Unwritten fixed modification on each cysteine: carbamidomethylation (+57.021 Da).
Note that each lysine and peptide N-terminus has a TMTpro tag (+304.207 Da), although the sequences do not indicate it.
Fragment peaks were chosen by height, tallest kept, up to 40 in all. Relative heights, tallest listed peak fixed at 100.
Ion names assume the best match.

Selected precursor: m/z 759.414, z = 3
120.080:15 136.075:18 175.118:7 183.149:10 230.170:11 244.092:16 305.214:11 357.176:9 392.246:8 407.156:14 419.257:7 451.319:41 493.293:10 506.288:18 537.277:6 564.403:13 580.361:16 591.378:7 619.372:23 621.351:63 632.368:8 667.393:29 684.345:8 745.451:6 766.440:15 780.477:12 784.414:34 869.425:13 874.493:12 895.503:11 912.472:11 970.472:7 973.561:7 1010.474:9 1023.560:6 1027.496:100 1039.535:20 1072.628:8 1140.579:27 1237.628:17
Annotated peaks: 451.32 y1; 580.36 y2; 667.39 y3; 780.48 y4; 895.50 y5; 1023.56 y6; 392.25 b1; 493.29 b2; 621.35 b3; 784.41 b4; 912.47 b5; 1027.50 b6; 1140.58 b7; 1010.47 b6-NH3; 244.09 int(QD); 357.18 int(QDL); 407.16 int(YQD); 136.08 Imm-Y; 305.21 cleaved tag
Best match: STQYQDLLQDLSEK
Estimated probability: 99%
Mods: only the fixed ones
Elemental formula: C87[13C]14H164N20[15N]4O34
Theoretical neutral mass: 2275.2193 Da
Protein: Microtubule-actin cross-linking factor 1, isoforms 1/2/3/4 (Macf1, Q9QXZ0)
Order not fixed by the main ion series: none
Probably co-isolated: QAQIEVVPSASALIIK (3+, m/z 759.13): 564.40 y2; 632.37 b3; 745.45 b4; 874.49 b5; 973.56 b6; 1072.63 b7

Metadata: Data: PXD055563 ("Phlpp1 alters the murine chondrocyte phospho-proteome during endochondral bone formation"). Source species: Mus musculus. Recorded for this sample: material: chondrocytes; extract: total protein (unenriched); fraction: 01. Proteins were proteolysed with trypsin. The instrument in this experiment was Orbitrap Fusion Lumos.